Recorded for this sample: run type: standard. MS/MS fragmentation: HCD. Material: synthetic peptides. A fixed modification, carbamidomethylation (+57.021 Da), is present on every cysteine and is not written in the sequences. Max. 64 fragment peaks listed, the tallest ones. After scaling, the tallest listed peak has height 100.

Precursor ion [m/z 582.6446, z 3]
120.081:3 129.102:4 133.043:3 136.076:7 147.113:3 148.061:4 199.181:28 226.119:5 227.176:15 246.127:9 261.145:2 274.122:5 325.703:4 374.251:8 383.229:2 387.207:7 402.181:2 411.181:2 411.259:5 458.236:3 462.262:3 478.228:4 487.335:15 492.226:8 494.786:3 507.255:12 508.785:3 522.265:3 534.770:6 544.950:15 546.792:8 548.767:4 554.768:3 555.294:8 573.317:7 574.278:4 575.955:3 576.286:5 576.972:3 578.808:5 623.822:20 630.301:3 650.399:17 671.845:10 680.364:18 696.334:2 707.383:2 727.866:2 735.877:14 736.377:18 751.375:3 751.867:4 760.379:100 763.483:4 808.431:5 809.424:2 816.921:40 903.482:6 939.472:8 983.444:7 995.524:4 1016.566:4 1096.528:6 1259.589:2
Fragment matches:
129.102: y1-H2O
133.043: C(cam) immonium
136.076: Y immonium
147.113: y1
199.181: a2
227.176: b2
246.127: internal-LC-CO
274.122: internal-LC
325.703: y5^2+
374.251: y3
387.207: b3
411.181: internal-CLH
462.262: y7^2+
487.335: y4
492.226: b8^2+
507.255: y12^3+
544.950: y13^3+
548.767: b9^2+
555.294: y9^2+
576.972: precursor-NH3^3+
623.822: y10^2+
630.301: b10^2+
650.399: y5
671.845: y11-NH3^2+
680.364: y11^2+
751.375: y12-H2O^2+
751.867: y12-NH3^2+
760.379: y12^2+
763.483: y6
816.921: y13^2+
983.444: b8
1096.528: b9
1259.589: b10
Likeliest peptide: ILCLHGECLYIARK
Reliability: confident
Mods: only the fixed ones
Theoretical neutral mass: 1744.9117 Da
Explained intensity: 73%
Neutral mass: 1744.912 Da
Order not fixed by the main ion series: G6-E7, A12-R13